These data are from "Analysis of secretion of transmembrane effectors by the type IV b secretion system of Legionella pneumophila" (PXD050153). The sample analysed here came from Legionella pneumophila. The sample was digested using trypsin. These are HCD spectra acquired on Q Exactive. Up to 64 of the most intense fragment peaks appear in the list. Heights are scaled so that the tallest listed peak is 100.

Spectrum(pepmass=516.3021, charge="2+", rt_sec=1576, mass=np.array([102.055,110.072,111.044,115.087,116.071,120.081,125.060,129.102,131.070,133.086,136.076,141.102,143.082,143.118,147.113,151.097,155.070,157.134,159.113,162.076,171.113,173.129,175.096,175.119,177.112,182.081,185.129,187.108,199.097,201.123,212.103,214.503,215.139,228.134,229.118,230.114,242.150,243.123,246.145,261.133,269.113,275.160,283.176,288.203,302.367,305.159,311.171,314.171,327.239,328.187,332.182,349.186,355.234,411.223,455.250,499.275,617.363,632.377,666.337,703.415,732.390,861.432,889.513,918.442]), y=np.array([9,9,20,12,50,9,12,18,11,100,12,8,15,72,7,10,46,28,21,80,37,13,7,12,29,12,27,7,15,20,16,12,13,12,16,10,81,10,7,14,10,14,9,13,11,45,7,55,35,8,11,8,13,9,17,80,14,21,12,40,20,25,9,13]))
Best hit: AASVAGPLFAK
ID confidence: likely
Labelled peaks:
147.113 → y1
632.377 → y6
703.415 → y7
889.513 → y9
143.082 → b2
230.114 → b3
129.102 → y1-18
201.123 → y2-17
212.103 → b3-18
311.171 → b4-18
115.087 → a2
120.081 → imm(F)